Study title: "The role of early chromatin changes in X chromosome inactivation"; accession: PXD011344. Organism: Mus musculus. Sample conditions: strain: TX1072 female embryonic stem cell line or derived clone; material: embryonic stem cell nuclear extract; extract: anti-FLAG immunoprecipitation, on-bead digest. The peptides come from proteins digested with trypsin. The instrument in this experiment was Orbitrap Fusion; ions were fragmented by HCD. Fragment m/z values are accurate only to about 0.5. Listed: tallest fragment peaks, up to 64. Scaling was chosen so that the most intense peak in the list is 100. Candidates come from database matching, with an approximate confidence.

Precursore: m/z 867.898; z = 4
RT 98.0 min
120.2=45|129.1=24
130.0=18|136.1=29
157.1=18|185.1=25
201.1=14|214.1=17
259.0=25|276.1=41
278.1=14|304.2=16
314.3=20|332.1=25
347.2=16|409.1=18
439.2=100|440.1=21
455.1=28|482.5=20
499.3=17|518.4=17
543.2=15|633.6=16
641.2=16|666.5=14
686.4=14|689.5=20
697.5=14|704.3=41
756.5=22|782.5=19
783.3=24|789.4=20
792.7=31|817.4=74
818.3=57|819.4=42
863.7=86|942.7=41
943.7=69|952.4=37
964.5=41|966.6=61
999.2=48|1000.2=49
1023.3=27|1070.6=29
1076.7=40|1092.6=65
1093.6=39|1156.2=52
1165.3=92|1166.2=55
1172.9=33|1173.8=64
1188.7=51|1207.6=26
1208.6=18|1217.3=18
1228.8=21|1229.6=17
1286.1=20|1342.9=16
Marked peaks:
863.7 → precursor-H2O++++
817.4 → b7
1092.6 → b9
120.2 → imm(F)
964.5 → b8
276.1 → a2
704.3 → b6
1093.6 → b9 isotope
1070.6 → y9
1207.6 → y10
129.1 → y1-H2O
689.5 → y12++
789.4 → a7
1208.6 → y10 isotope
409.1 → b7++
304.2 → b2
278.1 → y2
686.4 → b6-H2O
Call: FRCPEALFQPSFLGM(ox)ESC(diox)GIHETTFNSIMK (prob. 0.40)